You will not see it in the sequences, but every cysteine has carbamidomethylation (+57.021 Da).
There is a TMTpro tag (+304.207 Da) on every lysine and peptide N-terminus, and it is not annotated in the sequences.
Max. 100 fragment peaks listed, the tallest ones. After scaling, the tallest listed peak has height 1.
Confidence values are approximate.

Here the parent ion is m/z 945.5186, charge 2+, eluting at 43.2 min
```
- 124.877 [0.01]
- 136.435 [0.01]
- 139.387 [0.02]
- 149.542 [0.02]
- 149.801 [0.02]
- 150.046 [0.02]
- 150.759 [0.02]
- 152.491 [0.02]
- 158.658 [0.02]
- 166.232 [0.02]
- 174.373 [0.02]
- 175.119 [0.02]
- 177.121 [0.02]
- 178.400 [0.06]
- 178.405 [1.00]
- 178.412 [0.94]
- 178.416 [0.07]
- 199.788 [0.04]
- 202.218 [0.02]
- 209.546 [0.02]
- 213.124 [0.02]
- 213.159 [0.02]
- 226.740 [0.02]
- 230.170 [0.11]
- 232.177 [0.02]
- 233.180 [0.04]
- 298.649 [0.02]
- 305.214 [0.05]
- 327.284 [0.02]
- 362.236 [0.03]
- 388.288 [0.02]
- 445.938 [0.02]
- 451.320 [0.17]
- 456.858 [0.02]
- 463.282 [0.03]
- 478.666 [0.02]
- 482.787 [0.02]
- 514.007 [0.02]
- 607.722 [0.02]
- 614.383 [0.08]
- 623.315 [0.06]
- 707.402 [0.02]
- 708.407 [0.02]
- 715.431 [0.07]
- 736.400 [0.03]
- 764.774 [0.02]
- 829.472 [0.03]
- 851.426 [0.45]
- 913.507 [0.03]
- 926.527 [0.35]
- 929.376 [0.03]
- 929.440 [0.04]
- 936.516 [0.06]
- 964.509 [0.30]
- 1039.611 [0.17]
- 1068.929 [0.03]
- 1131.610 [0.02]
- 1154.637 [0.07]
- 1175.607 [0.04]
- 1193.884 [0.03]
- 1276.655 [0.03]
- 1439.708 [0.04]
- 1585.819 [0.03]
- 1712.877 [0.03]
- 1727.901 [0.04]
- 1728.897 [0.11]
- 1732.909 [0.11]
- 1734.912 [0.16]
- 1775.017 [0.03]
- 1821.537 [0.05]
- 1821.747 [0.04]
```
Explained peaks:
451.32: y1 +K
614.38: y2 +Y
715.43: y3 +T
829.47: y4 +N
926.53: y5 +P
1039.61: y6 +L
1154.64: y7 +D
362.24: b1 +G
463.28: b2 +T
623.32: b3 +C
736.40: b4 +L
851.43: b5 +D
964.51: b6 +L
1175.61: b8 +PN
1276.66: b9 +T
1439.71: b10 +Y
708.41: a4
936.52: precursor-H2O 2+
305.21: intact tag
Proposed peptide: GTCLDLPNTYK, probability 99%
Modifications: only the fixed ones | Calculated mass: 1889.0214 Da | Error: +0.7 ppm | Bond coverage: 10 of 10 | Organism: Homo sapiens | Observed mass: 1889.023 Da | Specificity: one end was not made by the enzyme

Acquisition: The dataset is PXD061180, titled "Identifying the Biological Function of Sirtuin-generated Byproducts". Species of origin: Homo sapiens. Recorded for this sample: strain: HCT116; material: cell lysate; extract: soluble fraction after 48-58 °C heat gradient; multiplexed treatments: water control, O-acetyl-ADP-ribose, ADP-ribose, nicotinamide, NAD, AMP (1 mM each). Enzyme used for proteolysis: trypsin. Data were collected with HCD fragmentation on Orbitrap Fusion Lumos.